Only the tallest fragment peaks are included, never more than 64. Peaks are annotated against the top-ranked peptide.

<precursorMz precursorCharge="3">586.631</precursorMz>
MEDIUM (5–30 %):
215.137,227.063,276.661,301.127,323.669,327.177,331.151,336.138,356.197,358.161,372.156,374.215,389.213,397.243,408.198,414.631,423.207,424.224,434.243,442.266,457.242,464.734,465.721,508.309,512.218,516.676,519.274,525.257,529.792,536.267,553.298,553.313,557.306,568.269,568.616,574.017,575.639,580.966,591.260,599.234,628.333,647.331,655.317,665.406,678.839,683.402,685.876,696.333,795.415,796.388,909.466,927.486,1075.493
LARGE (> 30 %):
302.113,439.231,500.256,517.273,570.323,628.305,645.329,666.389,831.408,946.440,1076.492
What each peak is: 389.213 = y(4); 517.273 = y(5); 645.329 = y(6); 831.408 = y(7); 946.440 = y(8); 1075.493 = y(9); 457.242 = b(4); 570.323 = b(5); 683.402 = b(6); 927.486 = b(8); 628.305 = y(6)-NH3; 439.231 = b(4)-H2O; 553.298 = b(5)-NH3; 665.406 = b(6)-H2O; 666.389 = b(6)-NH3; 795.415 = b(7)-NH3; 909.466 = b(8)-H2O; 580.966 = parent-NH3 3+; 215.137 = internal IT; 302.113 = internal DW; 358.161 = internal LED; 442.266 = internal ITNL
Peptide call: QITNLLEDWQQGGQK, probability 99%
Mods: none | Explained intensity: 55% | Bonds covered: 8 of 14 | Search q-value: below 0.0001 | Taxon: Caulobacter vibrioides | Observed mass: 1756.871 Da | Residues whose order the peaks leave open: Q1-N4, G12-K15

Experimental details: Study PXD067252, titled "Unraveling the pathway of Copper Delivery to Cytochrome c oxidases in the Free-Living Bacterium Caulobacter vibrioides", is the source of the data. The sample originates from Caulobacter vibrioides NA1000. Recorded for this sample: strain: NA1000; material: whole cells. The proteins had been digested by trypsin. Source instrument: timsTOF Pro.